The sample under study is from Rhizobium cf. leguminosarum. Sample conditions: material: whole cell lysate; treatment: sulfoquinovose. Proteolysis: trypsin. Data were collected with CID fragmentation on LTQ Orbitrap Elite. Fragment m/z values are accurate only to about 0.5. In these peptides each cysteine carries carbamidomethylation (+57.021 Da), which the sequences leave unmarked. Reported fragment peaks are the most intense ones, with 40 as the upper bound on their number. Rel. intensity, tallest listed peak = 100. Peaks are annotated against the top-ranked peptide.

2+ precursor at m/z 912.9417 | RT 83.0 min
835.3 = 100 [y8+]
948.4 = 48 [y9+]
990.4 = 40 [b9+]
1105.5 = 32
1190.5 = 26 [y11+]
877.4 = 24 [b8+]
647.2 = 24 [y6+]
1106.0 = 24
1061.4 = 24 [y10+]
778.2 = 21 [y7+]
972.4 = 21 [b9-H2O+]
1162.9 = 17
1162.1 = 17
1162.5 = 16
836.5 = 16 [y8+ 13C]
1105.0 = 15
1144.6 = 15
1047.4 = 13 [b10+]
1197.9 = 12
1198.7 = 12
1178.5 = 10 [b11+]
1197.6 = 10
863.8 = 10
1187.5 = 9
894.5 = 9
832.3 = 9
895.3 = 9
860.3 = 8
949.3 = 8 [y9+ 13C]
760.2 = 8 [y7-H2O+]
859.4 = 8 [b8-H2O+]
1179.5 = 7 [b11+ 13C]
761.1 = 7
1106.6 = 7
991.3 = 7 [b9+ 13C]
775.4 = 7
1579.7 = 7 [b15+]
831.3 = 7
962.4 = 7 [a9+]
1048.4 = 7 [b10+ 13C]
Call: GYVDSIEIIGMNDATAR, 0.90
Mods: none; Elemental formula: C77H125N21O28S; Bonds covered: 7 of 16; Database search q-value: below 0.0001; Measured neutral mass: 1823.869 Da